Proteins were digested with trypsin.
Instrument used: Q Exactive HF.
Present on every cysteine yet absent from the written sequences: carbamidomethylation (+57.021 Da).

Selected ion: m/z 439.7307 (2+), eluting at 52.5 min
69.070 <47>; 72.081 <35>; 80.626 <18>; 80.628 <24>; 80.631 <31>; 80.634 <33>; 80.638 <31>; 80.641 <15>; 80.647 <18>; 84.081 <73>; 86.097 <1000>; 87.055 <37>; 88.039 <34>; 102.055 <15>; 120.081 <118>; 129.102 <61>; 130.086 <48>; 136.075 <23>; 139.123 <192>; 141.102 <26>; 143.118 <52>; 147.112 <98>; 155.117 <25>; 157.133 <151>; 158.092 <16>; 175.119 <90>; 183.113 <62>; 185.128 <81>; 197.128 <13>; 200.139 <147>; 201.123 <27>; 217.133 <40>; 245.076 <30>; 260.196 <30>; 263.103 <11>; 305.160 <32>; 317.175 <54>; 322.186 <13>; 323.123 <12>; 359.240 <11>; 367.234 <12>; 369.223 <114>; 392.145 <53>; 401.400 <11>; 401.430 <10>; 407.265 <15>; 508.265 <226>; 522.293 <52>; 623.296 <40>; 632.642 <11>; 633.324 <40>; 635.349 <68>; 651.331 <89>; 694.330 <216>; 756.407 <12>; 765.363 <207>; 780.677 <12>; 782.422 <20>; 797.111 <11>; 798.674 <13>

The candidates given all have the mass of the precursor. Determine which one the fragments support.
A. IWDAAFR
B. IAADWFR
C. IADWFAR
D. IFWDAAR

The peptide is IAADWFR (B). For the b and y ions, the match counts are 3 for A, 7 for B, 4 for C and 2 for D.

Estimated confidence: confident, 99%
Annotation: 175.119 (y1 +R), 322.186 (y2 +F), 508.265 (y3 +W), 623.296 (y4 +D), 694.330 (y5 +A), 765.363 (y6 +A), 185.128 (b2 +IA), 158.092 (y1-17), 305.160 (y2-17), 157.133 (a2), 86.097 (imm. L/I), 88.039 (imm. D), 120.081 (imm. F)